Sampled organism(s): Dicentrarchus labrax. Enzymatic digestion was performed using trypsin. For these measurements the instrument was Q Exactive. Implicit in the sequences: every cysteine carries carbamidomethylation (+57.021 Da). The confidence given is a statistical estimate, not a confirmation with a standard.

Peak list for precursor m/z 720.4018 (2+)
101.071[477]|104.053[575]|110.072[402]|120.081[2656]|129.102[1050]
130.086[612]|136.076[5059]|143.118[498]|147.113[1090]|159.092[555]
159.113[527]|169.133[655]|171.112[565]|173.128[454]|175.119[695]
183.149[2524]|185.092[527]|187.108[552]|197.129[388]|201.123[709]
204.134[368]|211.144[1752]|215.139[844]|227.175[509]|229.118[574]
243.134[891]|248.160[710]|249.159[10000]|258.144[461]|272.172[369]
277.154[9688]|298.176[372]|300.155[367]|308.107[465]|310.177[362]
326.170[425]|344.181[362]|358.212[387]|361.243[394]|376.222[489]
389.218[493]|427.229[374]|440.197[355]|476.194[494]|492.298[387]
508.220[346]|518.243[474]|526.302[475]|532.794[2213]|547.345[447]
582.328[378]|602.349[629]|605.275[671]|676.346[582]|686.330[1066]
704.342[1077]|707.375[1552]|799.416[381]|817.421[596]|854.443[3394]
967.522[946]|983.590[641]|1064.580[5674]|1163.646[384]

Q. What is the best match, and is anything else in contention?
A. LYVPLFCSVITK (confidence 99%)

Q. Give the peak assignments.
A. 120.081 immonium F | 129.102 y1-H2O | 130.086 y1-NH3 | 136.076 immonium Y | 147.113 y1 | 159.113 internal-SV-CO | 169.133 internal-VP-CO | 183.149 internal-PL-CO | 187.108 internal-SV | 197.129 internal-VP | 211.144 internal-PL | 215.139 internal-IT | 248.160 y2 | 249.159 a2 | 277.154 b2 | 308.107 internal-FC | 358.212 b3-H2O | 361.243 y3 | 376.222 b3 | 508.220 internal-LFCS | 518.243 internal-PLFC | 532.794 y9²⁺ | 547.345 y5 | 582.328 y10²⁺ | 605.275 internal-PLFCS | 704.342 internal-PLFCSV | 707.375 y6 | 854.443 y7 | 967.522 y8 | 1064.580 y9 | 1163.646 y10

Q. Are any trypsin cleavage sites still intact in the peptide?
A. Zero.

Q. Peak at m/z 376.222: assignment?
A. The peak at m/z 376.222 comes from b3, that is, the first 3 residues (LYV), charge 1+.